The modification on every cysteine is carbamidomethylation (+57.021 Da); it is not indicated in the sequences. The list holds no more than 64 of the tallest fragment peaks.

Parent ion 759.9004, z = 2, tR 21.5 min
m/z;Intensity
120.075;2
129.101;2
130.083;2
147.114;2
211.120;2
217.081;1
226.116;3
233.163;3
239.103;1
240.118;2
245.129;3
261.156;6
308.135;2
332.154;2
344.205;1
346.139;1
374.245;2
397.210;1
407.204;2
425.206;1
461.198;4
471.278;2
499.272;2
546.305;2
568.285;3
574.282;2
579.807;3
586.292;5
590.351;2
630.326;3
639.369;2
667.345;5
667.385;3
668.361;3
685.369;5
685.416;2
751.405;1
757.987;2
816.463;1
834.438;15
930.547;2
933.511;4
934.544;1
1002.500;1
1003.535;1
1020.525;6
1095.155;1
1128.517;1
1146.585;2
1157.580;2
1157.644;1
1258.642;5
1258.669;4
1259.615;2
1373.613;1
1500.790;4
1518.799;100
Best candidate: FITHSVPFSEINK (high)
Modified residues: none; Formula: C71H107N17O20; Precursor error: -1.0 ppm; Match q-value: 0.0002; Precursor neutral mass: 1517.786 Da
Fragment assignments: 147.114 y1, 233.163 a2, 261.156 b2, 374.245 y3, 499.272 b4, 568.285 b5-H2O, 586.292 b5, 667.345 b6-H2O, 685.369 b6, 834.438 y7, 933.511 y8, 1020.525 y9, 1157.580 y10, 1258.642 b11, 1518.799 p

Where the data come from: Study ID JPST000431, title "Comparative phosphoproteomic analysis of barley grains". The sample: organism: Hordeum vulgare; material: seed embryo; extract: phosphopeptide enrichment (HAMMOC). Proteins were cut into peptides with trypsin. MS instrument: TripleTOF 5600.